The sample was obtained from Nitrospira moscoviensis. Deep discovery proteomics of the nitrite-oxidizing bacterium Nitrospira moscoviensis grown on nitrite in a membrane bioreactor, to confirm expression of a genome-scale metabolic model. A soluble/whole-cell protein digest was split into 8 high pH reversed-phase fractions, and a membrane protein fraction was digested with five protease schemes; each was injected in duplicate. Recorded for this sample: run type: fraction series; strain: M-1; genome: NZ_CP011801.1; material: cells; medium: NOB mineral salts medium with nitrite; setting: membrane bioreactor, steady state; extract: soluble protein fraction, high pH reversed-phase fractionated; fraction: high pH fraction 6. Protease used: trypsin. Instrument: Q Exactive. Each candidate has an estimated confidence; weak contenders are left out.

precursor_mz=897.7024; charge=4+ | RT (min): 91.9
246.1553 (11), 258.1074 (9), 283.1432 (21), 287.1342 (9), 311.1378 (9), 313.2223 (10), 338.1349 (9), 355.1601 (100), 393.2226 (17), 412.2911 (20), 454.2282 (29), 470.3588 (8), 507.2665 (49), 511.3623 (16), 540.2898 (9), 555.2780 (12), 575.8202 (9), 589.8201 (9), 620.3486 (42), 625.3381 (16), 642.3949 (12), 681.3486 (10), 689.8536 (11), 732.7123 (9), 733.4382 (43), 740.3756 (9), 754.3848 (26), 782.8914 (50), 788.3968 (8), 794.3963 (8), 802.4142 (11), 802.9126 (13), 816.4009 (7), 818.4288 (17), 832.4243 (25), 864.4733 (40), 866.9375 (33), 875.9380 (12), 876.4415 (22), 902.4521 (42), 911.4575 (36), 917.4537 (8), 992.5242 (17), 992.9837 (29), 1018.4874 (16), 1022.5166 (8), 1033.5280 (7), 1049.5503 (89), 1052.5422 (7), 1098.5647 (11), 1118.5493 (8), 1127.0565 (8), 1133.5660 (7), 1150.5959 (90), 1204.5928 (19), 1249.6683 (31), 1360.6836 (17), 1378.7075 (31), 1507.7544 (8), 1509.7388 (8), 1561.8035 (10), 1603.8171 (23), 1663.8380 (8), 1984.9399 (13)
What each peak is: y2 at 246.1553, y3 at 393.2226, y4 at 507.2665, y5 at 620.3486, y6 at 733.4382, y7 at 864.4733, y8 at 992.5242, y9 at 1049.5503, y10 at 1150.5959, y14 at 1603.8171, y14++ at 802.4142, b3 at 313.2223, b4 at 412.2911, b5 at 511.3623, b6 at 642.3949, b11++ at 540.2898, b12++ at 589.8201, b13 at 1249.6683, b13++ at 625.3381, b14 at 1378.7075, b14++ at 689.8536, b15 at 1507.7544, b15++ at 754.3848, b16++ at 782.8914, b17 at 1663.8380, b17++ at 832.4243, b17+++ at 555.2780, b18++ at 875.9380, b19++ at 911.4575, b20++ at 992.9837, y10-NH3 at 1133.5660, b14-H2O at 1360.6836, b14-NH3++ at 681.3486, b18-H2O++ at 866.9375, b19-H2O++ at 902.4521, int. QE at 258.1074, int. TGQ at 287.1342, int. PQE at 355.1601, int. PQEV at 454.2282, y14++ isotope at 802.9126, b18++ isotope at 876.4415
Suggested sequence: KAIVVMGADHGVAEEGVSAYPQEVTGQMLLNFAR, probability 99%
Matched intensity: 82%; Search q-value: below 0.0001; Species: Nitrospira moscoviensis